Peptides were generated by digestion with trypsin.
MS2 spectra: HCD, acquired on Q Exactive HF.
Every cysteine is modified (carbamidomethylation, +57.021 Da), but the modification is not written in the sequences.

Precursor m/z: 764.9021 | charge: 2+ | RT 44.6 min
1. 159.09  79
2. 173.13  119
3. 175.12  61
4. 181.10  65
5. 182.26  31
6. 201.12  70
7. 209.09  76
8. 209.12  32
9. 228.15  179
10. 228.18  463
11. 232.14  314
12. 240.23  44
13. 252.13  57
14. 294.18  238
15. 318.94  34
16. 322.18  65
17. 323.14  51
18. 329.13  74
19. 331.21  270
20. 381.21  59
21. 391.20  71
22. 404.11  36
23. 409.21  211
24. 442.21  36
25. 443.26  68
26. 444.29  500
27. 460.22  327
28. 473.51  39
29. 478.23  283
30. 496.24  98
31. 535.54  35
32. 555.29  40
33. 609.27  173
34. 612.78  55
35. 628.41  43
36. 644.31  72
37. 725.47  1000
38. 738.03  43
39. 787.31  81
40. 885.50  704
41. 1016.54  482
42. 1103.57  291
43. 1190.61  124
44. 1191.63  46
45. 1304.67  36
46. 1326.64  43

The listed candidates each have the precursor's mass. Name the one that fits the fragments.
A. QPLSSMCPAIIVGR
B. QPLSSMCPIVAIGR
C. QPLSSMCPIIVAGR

Option A, QPLSSMCPAIIVGR. b and y ion matches: 12 for A, 10 for B and 10 for C.

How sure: high
Peak identities:
725.47 → y7
885.50 → y8
444.29 → y4
1016.54 → y9
232.14 → y2
1103.57 → y10
331.21 → y3
409.21 → b4-NH3
1190.61 → y11
173.13 → int(LS-CO)
496.24 → b5-NH3
787.31 → b7-NH3
209.09 → b2-NH3
329.13 → int(CPA)
644.31 → b6
201.12 → int(LS)
443.26 → y8++
322.18 → b3-NH3
175.12 → y1
628.41 → y6
442.21 → int(CPAI)